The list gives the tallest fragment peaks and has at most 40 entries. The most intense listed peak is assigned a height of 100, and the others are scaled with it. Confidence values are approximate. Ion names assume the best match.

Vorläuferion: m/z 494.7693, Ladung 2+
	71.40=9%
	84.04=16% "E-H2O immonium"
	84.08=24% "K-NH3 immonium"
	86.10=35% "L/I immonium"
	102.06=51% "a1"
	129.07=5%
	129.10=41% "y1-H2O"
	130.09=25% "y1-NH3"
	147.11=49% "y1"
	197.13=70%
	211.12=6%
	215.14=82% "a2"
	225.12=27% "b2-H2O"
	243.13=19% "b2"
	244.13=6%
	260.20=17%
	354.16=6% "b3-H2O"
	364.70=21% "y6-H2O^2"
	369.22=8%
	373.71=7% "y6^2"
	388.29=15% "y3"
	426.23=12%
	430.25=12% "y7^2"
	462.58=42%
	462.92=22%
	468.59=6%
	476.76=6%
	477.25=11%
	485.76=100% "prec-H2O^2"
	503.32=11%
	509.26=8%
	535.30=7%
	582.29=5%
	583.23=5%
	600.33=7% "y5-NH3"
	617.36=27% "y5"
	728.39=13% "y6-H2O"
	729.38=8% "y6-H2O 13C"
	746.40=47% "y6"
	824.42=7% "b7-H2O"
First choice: ELEDNLKK, probability 0.90
Modifications: none
Bonds covered: 5 of 7
Measured neutral mass: 987.524 Da

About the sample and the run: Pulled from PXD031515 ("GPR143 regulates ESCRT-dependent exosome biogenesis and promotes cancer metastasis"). Species of origin: Homo sapiens. The mass spectrometer was Q Exactive.